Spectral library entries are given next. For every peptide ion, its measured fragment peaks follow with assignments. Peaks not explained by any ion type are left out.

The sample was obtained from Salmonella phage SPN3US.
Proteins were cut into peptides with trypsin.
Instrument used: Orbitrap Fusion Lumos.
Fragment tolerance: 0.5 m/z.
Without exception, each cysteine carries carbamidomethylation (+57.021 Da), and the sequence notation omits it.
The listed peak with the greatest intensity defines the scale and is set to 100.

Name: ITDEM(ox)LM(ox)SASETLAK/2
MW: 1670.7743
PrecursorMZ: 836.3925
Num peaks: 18
129.12 78 y1-H2O+
147.17 43 y1+
187.21 33 a2+
215.22 29 b2+
218.20 39 y2+
330.25 33 b3+
331.31 31 y3+
432.33 42 y4+
441.22 30 b4-H2O+
543.36 30 y5-H2O+
561.42 32 y5+
606.43 39 b5+
648.37 43 y6+
719.48 42 y7+
806.53 61 y8+
827.57 100 prec-H2O++
953.47 41 y9+
1066.60 45 y10+
Probability correct: 0.99

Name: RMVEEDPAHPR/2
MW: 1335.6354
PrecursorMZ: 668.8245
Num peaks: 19
110.08 7 imm. H
129.13 6 a1+
157.10 5 y1-H2O+
175.25 8 y1+
255.22 7 y2-NH3+
272.25 9 y2+
409.37 3 y3+
411.31 4 y7++
516.31 4 b4+
560.31 6 y5-NH3+
577.38 100 y5+
578.31 10 y5+ isotope
628.39 4 b5-NH3+
645.36 5 b5+
743.31 12 b6-NH3+
760.40 78 b6+
761.40 7 b6+ isotope
928.41 5 b8+
1065.53 5 b9+
Probability correct: 0.99